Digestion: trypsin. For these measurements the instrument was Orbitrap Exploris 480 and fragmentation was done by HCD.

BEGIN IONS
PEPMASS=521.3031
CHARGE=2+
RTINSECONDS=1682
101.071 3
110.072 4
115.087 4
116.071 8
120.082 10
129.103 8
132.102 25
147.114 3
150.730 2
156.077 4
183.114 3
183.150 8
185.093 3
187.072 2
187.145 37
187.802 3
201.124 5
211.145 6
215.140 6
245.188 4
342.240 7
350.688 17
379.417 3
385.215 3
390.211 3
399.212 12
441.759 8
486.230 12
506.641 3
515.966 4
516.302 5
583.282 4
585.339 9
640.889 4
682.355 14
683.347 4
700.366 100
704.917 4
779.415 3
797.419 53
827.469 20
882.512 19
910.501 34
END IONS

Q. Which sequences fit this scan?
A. TIDRVDPLL, 99%

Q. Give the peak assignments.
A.
y1: 132.102
int PL-CO: 183.150
a2: 187.145
int PL: 211.145
b2: 215.140
y2: 245.188
y3: 342.240
b6(2+): 350.688
b7-H2O(2+): 390.211
b7(2+): 399.212
int DRVD: 486.230
b5: 585.339
b6-H2O: 682.355
b6-NH3: 683.347
b6: 700.366
b7-H2O: 779.415
b7: 797.419
y7: 827.469
a8: 882.512
b8: 910.501

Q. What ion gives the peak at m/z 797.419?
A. m/z 797.419 = b7; the first 7 residues (TIDRVDP), charge 1+.

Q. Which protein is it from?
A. Type III pantothenate kinase (coaX, A0A1M6JX74, Desulfofundulus thermosubterraneus), residues 233 to 241.

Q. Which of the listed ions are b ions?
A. b2, b5, b6, b7 and b8.